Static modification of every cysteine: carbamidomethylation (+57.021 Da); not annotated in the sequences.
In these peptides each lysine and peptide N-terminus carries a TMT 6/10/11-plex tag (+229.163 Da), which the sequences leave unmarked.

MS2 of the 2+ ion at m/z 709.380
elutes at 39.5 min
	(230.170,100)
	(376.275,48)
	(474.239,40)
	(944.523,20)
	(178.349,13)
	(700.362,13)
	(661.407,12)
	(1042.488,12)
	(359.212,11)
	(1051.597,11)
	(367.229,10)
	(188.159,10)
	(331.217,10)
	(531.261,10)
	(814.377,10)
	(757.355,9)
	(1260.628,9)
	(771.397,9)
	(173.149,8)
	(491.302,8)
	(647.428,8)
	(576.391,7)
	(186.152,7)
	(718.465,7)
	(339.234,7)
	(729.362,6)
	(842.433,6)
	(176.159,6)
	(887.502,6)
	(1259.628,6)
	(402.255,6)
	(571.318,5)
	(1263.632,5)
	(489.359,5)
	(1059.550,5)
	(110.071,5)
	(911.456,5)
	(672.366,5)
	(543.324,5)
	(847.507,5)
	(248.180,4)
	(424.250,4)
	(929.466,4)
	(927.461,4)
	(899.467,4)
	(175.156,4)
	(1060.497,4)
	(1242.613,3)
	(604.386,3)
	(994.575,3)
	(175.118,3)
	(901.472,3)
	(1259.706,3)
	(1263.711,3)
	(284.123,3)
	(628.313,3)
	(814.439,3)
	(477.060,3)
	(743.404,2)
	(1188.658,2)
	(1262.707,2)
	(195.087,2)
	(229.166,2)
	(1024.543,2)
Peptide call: EDGPEGLDK
Probability correct: 99%
Competing matches: none
Share of listed intensity explained: 57%
Bonds covered: 8 of 8
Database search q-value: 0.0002
From protein: Transcriptional enhancer factor TEF-5 (TEAD3, Q99594)
Position in protein: 17-25
Species: Homo sapiens
Observed mass: 1416.745 Da
Peak annotations:
  230.170 cleaved tag
  376.275 y1
  474.239 b2
  944.523 y7
  661.407 y4
  1042.488 b8
  359.212 b1
  331.217 a1
  531.261 b3
  814.377 b6
  757.355 b5
  491.302 y2
  729.362 a5
  887.502 y6
  1059.550 y8
  927.461 b7
  899.467 a7
  604.386 y3
  284.123 internal GPE
  628.313 b4

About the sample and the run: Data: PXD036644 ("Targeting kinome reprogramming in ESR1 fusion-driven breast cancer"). Species in the dataset: Homo sapiens and Mus musculus. Experimental condition: material: patient-derived xenograft tumor; clinical group: ER-positive breast cancer; fraction: 05. Enzyme used for proteolysis: trypsin. Instrument: LTQ Orbitrap, HCD.